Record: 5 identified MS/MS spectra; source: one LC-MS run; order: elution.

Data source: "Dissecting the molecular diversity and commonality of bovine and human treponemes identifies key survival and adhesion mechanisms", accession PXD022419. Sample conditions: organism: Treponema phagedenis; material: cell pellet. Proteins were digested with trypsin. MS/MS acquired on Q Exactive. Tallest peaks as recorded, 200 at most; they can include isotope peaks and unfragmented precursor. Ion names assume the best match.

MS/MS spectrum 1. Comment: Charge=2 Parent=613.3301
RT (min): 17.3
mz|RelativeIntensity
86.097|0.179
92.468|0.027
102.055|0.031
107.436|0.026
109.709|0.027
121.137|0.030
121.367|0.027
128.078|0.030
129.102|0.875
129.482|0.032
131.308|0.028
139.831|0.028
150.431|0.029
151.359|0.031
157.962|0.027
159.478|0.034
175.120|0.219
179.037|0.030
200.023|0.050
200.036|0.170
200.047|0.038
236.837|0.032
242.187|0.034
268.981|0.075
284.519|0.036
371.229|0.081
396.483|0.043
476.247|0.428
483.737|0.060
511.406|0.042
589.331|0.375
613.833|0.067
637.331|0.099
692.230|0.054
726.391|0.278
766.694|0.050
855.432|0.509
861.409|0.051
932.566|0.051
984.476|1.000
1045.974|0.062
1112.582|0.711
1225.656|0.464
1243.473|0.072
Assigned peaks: y8 984.476; y9 1112.582; y7 855.432; precursor 1225.656; y4 476.247; y5 589.331; y6 726.391; y1 175.120; imm(L/I) 86.097; b5 637.331; b3 371.229; y8-H2O++ 483.737; b2 242.187; imm(E) 102.055
Best match: IKEEHIATER
Reliability: 0.99
Could also be: none close
Precursor mass error: -0.5 ppm; Share of listed intensity explained: 67%; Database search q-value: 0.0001

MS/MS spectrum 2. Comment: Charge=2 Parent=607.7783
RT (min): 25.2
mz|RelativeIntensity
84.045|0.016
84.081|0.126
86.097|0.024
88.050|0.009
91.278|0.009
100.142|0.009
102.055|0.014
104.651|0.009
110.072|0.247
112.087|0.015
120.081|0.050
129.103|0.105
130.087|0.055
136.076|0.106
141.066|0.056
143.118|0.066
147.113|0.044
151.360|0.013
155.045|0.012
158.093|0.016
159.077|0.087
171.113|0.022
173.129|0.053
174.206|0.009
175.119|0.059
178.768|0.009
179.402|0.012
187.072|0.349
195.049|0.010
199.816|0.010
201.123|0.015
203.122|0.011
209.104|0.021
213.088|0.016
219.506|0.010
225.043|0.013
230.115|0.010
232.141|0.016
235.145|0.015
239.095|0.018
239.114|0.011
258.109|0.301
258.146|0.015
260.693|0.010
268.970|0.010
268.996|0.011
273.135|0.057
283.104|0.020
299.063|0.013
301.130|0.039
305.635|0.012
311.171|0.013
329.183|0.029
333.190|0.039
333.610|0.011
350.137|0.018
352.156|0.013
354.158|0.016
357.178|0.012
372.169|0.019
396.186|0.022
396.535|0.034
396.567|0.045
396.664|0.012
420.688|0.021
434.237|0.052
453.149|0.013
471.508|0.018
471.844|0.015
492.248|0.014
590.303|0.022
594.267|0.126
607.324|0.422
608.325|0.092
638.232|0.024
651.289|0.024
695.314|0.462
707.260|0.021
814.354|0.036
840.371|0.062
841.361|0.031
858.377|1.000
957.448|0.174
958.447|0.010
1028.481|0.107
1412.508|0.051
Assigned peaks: y7 858.377; y6 695.314; b2 187.072; b3 258.109; y8 957.448; y5 594.267; y9 1028.481; imm(Y) 136.076; a2 159.077; internal AV-CO 143.118; y7-H2O 840.371; y1 175.119; y4 434.237; y3 333.190; a4 329.183; internal AV 171.113; y7-H2O++ 420.688; imm(E-H2O) 84.045; y2 232.141; y1-NH3 158.093; imm(R-NH3) 112.087; imm(E) 102.055; b4 357.178; y8 M+1 958.447; a3 230.115
Best match: GEAVYTC[Carbamidomethyl]TTGR
Reliability: 0.99
Could also be: none close
Precursor mass error: +1.9 ppm; Share of listed intensity explained: 59%; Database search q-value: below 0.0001; Protein match: Uncharacterized protein (FUT82_11745, A0A0B7GZD6)

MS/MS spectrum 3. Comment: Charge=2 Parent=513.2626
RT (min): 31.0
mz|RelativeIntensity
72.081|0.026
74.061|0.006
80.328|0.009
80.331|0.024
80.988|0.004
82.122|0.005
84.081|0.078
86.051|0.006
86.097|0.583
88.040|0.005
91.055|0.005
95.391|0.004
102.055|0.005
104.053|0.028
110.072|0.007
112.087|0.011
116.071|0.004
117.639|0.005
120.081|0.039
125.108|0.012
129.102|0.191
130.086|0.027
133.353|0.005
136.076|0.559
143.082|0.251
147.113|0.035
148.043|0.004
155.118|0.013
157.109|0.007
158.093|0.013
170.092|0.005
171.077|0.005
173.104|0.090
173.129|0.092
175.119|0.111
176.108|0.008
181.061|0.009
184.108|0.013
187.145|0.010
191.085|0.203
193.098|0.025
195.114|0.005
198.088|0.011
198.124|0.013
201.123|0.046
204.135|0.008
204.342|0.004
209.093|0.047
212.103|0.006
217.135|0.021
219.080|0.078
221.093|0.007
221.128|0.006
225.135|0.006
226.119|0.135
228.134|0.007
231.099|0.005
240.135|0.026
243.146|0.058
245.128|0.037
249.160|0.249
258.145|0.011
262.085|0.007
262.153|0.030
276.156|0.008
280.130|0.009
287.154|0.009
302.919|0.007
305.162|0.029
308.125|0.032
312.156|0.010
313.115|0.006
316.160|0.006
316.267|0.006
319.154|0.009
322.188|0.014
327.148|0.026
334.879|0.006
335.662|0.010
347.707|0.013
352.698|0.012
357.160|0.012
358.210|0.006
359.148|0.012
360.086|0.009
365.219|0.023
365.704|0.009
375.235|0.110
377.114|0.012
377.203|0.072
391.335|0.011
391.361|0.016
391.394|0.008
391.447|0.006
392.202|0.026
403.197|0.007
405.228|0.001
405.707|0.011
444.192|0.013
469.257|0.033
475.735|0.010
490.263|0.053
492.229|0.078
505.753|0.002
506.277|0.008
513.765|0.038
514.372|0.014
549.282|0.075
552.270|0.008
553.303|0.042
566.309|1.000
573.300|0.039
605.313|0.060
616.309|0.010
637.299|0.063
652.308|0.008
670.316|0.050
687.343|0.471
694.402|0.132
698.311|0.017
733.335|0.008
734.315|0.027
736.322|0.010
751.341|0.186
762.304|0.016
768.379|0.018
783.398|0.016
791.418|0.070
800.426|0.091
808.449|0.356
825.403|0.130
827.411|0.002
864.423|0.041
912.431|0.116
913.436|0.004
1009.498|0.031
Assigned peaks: imm(L/I) 86.097; imm(Y) 136.076; y1-H2O 129.102; y7 825.403; y8 912.431; a2 173.129; y4 492.229; imm(K-NH3) 84.081; y3 377.203; y5 605.313; b2 201.123; y1 147.113; internal SGY 308.125; y1-NH3 130.086; b3-H2O 240.135; y6 768.379; b3 258.145; y2 276.156; b4-H2O 403.197; imm(T) 74.061; imm(E) 102.055; imm(D) 88.040; y8 M+1 913.436
Best match: LSGYIDTEK
Reliability: 0.99
Could also be: none close
Precursor mass error: +2.9 ppm; Share of listed intensity explained: 30%; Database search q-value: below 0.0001; Protein match: Lon protease (lon, A0A0B7GSF2)

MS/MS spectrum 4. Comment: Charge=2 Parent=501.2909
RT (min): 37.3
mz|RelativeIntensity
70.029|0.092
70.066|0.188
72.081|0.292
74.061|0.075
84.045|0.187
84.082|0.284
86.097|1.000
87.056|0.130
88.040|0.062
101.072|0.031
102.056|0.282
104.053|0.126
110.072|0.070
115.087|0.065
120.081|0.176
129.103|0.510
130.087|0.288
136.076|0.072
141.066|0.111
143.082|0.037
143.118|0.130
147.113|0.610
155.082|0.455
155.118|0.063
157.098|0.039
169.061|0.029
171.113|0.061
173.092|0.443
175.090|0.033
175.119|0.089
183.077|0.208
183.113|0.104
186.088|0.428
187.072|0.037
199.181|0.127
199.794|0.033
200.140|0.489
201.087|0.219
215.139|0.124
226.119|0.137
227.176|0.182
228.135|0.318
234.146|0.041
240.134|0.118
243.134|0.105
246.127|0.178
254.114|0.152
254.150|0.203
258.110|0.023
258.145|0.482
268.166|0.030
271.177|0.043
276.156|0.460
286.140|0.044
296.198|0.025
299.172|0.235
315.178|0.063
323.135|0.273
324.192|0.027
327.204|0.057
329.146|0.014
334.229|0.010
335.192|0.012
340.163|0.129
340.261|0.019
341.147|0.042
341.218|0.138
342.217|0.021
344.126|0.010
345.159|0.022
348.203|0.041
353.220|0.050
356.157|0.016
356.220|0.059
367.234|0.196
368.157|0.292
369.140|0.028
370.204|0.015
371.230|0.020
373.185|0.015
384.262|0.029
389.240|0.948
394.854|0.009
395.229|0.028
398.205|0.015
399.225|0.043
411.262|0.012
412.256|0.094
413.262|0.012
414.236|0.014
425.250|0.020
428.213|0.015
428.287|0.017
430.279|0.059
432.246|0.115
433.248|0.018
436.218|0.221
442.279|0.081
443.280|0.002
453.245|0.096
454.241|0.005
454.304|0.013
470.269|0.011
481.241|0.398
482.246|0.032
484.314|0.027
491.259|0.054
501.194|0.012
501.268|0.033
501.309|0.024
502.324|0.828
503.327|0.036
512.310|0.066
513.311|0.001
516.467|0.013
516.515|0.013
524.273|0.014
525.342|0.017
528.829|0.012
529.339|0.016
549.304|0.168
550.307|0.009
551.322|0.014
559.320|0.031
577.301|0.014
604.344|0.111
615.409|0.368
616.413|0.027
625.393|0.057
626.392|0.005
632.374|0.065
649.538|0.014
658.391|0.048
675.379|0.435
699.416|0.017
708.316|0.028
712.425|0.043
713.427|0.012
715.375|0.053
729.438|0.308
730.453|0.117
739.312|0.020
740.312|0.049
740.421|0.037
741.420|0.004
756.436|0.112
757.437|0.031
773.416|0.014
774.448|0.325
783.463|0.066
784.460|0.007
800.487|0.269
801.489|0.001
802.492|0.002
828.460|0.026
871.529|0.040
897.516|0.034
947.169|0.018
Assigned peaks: imm(L/I) 86.097; y3 389.240; y1 147.113; y1-H2O 129.103; y2-H2O 258.145; y2 276.156; a2 173.092; internal AN 186.088; b5-H2O 481.241; y5 615.409; b4-H2O 368.157; y1-NH3 130.087; imm(K-NH3) 84.082; a1 102.056; y7 800.487; internal ANI 299.172; b2 201.087; b2-H2O 183.077; imm(E-H2O) 84.045; internal II 227.176; b3-H2O 254.114; internal NII 341.218; imm(N) 87.056; internal II-CO 199.181; internal LE-CO 215.139; internal LE 243.134; internal ANII 412.256; y7-NH3 783.463; internal AA-CO 115.087; y6-H2O++ 356.220; y6-NH3 712.425; y8 871.529; internal AA 143.082; b5-H2O M+1 482.246; b4-NH3 369.140; y5 M+1 616.413; y4-H2O 484.314; y3-H2O 371.230; internal IIL 340.261; internal NIIL 454.304; y6-NH3 M+1 713.427; internal ANII M+1 413.262; y7-NH3 M+1 784.460; y7 M+1 801.489
Best match: EAANIILEK at M+1
Reliability: 0.90
Could also be: none close
Share of listed intensity explained: 51%
Probable co-eluting peptide: NLVALTNTR [z=2] - y1 175.119; b2 228.135; b3 327.204; y4 491.259; y5 604.344; y6 675.379; y7 774.448

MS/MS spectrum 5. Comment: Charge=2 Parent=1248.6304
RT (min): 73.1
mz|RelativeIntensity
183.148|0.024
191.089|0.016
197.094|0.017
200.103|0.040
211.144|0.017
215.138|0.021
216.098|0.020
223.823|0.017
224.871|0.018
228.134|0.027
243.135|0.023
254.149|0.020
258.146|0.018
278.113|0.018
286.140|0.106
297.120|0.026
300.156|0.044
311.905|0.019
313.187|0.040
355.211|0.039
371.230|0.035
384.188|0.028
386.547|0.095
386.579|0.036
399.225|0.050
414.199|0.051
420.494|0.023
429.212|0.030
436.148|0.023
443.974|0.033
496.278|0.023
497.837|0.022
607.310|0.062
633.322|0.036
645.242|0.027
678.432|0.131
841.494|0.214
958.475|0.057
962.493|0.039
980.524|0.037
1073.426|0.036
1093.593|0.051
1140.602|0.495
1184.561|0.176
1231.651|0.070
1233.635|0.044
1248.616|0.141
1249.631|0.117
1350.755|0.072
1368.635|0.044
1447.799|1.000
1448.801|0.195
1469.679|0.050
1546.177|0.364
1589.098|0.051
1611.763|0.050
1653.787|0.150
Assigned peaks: y13 1447.799; y10 1140.602; y7 841.494; y13 M+1 1448.801; y6 678.432; y12 1350.755; internal PPIPSD 607.310; internal AIDV 399.225; internal AID 300.156; b4 313.187; b3 200.103; y3 355.211; internal PI-CO 183.148; internal PI 211.144
Best match: GAAIDVFDMEPPIPSDYPLLHAK
Reliability: 0.90
Could also be: none close
Precursor mass error: +2.2 ppm; Share of listed intensity explained: 51%; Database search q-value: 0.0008; Protein match: 4-phosphoerythronate dehydrogenase (pdxB, A0A0B7GYK1)